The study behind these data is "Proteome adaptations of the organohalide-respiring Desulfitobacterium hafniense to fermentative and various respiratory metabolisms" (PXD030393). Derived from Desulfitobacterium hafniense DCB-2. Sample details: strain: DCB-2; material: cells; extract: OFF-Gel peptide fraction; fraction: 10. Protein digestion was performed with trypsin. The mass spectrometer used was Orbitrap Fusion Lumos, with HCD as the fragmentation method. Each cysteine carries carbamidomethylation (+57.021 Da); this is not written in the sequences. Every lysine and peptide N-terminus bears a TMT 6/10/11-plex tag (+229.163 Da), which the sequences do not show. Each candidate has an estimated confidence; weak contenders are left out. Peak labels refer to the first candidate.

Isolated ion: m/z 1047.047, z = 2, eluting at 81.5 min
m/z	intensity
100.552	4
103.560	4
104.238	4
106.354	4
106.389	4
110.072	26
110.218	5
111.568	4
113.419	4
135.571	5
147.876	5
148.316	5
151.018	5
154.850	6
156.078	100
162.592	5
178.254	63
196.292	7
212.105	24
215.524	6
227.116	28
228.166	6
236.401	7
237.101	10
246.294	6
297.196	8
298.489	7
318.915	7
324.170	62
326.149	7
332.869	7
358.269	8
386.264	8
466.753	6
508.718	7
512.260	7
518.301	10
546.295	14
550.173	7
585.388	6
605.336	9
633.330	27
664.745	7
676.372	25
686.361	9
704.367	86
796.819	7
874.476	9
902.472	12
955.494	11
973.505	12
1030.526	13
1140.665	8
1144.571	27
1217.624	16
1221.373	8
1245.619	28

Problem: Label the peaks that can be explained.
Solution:
- 156.078: y1 +H
- 227.116: y2 +A
- 324.170: y3 +P
- 386.264: b2 +GV
- 546.295: b3 +C
- 633.330: b4 +S
- 704.367: b5 +A
- 902.472: b7 +PT
- 973.505: b8 +A
- 1030.526: b9 +G
- 1144.571: b10 +N
- 1245.619: b11 +T
- 466.753: y9-NH3++
- 686.361: b5-H2O
- 955.494: b8-H2O
- 358.269: a2
- 518.301: a3
- 605.336: a4
- 676.372: a5
- 874.476: a7
- 1217.624: a11
- 212.105: int PN
- 110.072: H immonium

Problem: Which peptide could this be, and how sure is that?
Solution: GVCSAPTAGNTPNLSLPAH - 99%

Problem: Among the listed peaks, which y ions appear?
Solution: y1, y2 and y3.